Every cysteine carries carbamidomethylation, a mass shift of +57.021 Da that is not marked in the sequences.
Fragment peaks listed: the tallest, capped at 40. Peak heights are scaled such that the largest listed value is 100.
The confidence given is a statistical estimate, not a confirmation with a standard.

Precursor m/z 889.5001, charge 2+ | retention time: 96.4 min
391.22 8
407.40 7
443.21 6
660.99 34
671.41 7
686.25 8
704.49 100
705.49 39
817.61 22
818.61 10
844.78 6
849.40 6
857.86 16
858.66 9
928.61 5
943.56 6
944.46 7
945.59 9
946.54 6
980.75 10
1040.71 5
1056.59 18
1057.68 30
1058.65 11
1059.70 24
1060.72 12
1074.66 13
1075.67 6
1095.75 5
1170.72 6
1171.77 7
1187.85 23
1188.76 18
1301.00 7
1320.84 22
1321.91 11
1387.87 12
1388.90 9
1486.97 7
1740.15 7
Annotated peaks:
407.40 → y3
704.49 → y6
817.61 → y7
945.59 → y8
1059.70 → y9
1187.85 → y10
1301.00 → y11
1387.87 → y12
1486.97 → y13
391.22 → b3
1074.66 → b9
1171.77 → b10
928.61 → y8-NH3
1170.72 → y10-NH3
943.56 → b8-H2O
944.46 → b8-NH3
1056.59 → b9-H2O
1057.68 → b9-NH3
705.49 → y6 isotope
818.61 → y7 isotope
946.54 → y8 isotope
1058.65 → b9-NH3 isotope
1060.72 → y9 isotope
1075.67 → b9 isotope
1188.76 → y10 isotope
1388.90 → y12 isotope
Proposed peptide: QYVSIQNQIPSLFLK
Est. probability: 99%
Monoisotopic mass: 1776.9774 Da
Error: +4.6 ppm
Backbone bonds with an ion: 10 of 14
From protein: Protein p97 cilium adhesin (P97, Q601L9)
Position in protein: 272-286
Peptide ends: one end was not made by the enzyme
Order not fixed by the main ion series: Q1-Y2, S11-L12, F13-K15

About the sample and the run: The study's record names Mesomycoplasma hyopneumoniae 232 and Mycoplasma feriruminatoris. Conditions of this sample: strain: 232; material: cells; medium: Hayflick medium without glucose with 0.5% sodium pyruvate; time: 48 h growth. Digested with trypsin. Mass spectrometer LTQ Orbitrap Velos, fragmentation CID. Fragment masses are of low resolution, good to about 0.5 m/z.